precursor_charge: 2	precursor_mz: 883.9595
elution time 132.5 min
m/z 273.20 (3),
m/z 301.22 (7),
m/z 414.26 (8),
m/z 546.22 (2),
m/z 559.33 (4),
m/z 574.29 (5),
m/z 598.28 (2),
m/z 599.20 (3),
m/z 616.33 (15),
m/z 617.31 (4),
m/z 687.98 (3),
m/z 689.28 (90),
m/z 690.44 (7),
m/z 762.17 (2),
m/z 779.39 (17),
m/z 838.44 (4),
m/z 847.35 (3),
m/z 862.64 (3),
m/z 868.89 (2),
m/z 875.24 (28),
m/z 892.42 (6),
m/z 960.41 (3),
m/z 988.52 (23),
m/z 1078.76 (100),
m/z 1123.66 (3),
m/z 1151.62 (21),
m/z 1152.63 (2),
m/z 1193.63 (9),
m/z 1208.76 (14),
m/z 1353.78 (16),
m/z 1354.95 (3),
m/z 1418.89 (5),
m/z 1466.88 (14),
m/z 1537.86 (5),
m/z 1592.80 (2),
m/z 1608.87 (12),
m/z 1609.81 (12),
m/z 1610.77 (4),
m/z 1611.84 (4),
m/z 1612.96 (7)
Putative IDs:
- (+229.16)-ALC(+57.02)DWLYGPISSR [99%]
Formula: C77[13C]4H124N19[15N]O22S; Bond coverage: 10 of 12; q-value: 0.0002; Protein match: Transmembrane protein (PAPYR_2626, A0ABQ8US48); Protein positions: 320-332; Protein's organism: Paratrimastix pyriformis
Fragment ions: 559.33 (y5); 616.33 (y6); 779.39 (y7); 892.42 (y8); 1078.76 (y9); 1193.63 (y10); 1353.78 (y11); 1466.88 (y12); 301.22 (b1); 414.26 (b2); 574.29 (b3); 689.28 (b4); 988.52 (b6); 1151.62 (b7); 1208.76 (b8); 1418.89 (b10); 1592.80 (b12); 598.28 (y6-H2O); 273.20 (a1); 546.22 (a3); 847.35 (a5); 1123.66 (a7); 875.24 (parent-H2O^2); 617.31 (y6 isotope); 690.44 (b4 isotope); 1152.63 (b7 isotope); 1354.95 (y11 isotope)

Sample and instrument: Origin (species): Paratrimastix pyriformis. Experimental condition: material: cells; tmt channels: differential centrifugation subcellular fractions (LOPIT). Peptides were generated by digestion with trypsin. Fragmentation by CID; spectra measured on Orbitrap Fusion. Expect fragment mass errors of up to 0.5 m/z.